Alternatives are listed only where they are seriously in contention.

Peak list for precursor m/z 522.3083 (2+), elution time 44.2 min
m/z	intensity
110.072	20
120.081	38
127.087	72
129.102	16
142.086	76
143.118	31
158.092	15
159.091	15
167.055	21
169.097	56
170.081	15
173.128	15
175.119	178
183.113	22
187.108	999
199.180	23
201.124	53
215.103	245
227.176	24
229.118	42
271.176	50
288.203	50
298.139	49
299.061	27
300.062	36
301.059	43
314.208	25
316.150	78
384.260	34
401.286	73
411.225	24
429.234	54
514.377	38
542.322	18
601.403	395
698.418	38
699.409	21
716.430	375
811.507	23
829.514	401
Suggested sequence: DVLDSLLIR, 99%
Modified residues: none | Chemical formula: C46H82N12O15 | Backbone bonds with an ion: 6 of 8 | From protein: ATP synthase gamma chain (atpG, A0AA91DCS9) | Protein positions: 214-222
Marked peaks: y1 (175.119) | y2 (288.203) | y3 (401.286) | y5 (601.403) | y6 (716.430) | y7 (829.514) | b2 (215.103) | y1-NH3 (158.092) | y2-NH3 (271.176) | y3-NH3 (384.260) | y6-H2O (698.418) | y6-NH3 (699.409) | y7-H2O (811.507) | a2 (187.108) | internal SL-CO (173.128) | internal SL-H2O (183.113) | internal LL-CO (199.180) | internal SL (201.124) | internal LL (227.176) | internal LD (229.118) | internal LDS-H2O (298.139) | internal SLL (314.208) | internal LDS (316.150) | internal LDSL (429.234)

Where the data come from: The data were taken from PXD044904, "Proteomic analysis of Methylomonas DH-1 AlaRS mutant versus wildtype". Sample origin: Methylomonas sp. Sample details: strain: DH-1; material: cells; medium: nitrate mineral salts medium with 20% methane. Proteins were digested with trypsin. Acquisition details: instrument Q Exactive Plus, fragmentation HCD.